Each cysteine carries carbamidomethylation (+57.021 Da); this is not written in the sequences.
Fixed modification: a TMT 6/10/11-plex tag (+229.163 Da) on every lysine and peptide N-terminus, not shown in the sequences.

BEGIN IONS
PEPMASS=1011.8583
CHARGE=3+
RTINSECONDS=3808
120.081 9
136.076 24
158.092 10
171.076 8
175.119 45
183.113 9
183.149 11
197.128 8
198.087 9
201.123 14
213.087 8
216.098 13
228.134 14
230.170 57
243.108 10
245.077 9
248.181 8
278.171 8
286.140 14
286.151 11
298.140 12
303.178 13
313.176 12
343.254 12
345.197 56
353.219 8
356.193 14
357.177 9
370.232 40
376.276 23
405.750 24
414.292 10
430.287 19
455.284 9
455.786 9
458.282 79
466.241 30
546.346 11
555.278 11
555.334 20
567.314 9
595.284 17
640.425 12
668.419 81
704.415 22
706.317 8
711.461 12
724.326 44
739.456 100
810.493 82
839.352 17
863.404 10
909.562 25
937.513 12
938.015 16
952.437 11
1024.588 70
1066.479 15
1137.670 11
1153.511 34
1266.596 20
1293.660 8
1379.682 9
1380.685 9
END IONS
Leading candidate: DLPLAAVDLSTGGSQLLSNLDEEYQR
Confidence: firm
Modified residues: only the fixed ones
Theoretical neutral mass: 3032.5505 Da
Precursor error: +0.8 ppm
Intensity explained: 76%
Backbone bonds with an ion: 20 of 25
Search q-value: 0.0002
Source protein: Transmembrane protein 266 (Tmem266, D3ZYW8)
Residues: 41-66
Peak identities: 739.456 is b5 | 810.493 is b6 | 668.419 is b4 | 458.282 is b2 | 1024.588 is b8 | 230.170 is cleaved tag | 345.197 is b1 | 175.119 is y1 | 724.326 is y5 | 1153.511 is y9 | 466.241 is y3 | 909.562 is b7 | 136.076 is imm. Y | 1266.596 is y10 | 555.334 is b3 | 430.287 is a2 | 595.284 is y4 | 839.352 is y6 | 1066.479 is y8 | 228.134 is int NL | 286.140 is int AVD | 201.123 is int LS | 303.178 is y2 | 216.098 is int SQ | 711.461 is a5 | 640.425 is a4 | 286.151 is y2-NH3 | 952.437 is y7 | 1137.670 is b9 | 158.092 is y1-NH3 | 1380.685 is y11 13C | 1379.682 is y11 | 183.113 is int LS-H2O | 245.077 is int DE | 198.087 is int SQ-H2O | 357.177 is int AAVD | 567.314 is int PLAAVD | 706.317 is y5-H2O | 353.219 is int PLAA

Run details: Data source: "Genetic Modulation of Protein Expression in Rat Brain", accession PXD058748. The sample analysed here came from Rattus norvegicus. Recorded for this sample: material: whole brain. Enzyme: trypsin. Note that the data were acquired on Orbitrap Fusion with HCD fragmentation.